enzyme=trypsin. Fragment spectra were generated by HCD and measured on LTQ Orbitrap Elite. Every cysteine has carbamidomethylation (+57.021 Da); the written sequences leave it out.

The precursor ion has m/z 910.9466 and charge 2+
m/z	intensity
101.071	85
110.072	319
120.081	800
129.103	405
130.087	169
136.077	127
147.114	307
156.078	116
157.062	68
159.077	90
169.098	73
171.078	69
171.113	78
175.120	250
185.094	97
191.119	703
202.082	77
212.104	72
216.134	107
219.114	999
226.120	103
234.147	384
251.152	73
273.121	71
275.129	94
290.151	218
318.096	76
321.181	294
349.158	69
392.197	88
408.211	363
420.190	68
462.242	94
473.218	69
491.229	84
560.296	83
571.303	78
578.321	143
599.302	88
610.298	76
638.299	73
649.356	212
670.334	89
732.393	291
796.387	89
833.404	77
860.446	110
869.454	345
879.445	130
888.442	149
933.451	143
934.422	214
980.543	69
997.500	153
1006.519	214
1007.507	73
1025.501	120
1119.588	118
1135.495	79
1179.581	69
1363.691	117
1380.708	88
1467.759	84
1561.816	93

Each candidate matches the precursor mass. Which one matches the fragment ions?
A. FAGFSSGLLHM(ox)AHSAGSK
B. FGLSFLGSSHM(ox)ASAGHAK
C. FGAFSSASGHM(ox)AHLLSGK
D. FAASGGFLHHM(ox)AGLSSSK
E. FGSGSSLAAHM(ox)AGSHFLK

FAASGGFLHHM(ox)AGLSSSK, listed as D. b and y ions matched: 3 for A, 1 for B, 1 for C, 14 for D and 1 for E.

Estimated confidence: confident
Marked peaks:
imm H	110.072
imm F	120.081
y1-H2O	129.103
y1-NH3	130.087
y1	147.114
AS internal	159.077
GL internal	171.113
a2	191.119
SGG internal	202.082
y2-H2O	216.134
b2	219.114
y2	234.147
LH internal	251.152
ASGG internal	273.121
HH internal	275.129
b3	290.151
y3	321.181
y4	408.211
b6-H2O	473.218
b6	491.229
y6	578.321
a7	610.298
b7	638.299
y7	649.356
y8-CH4SO	732.393
y8	796.387
a9	860.446
y9-CH4SO	869.454
b9	888.442
y9	933.451
a10	997.500
y10-CH4SO	1006.519
b10	1025.501
b12-CH4SO	1179.581
y14-CH4SO	1380.708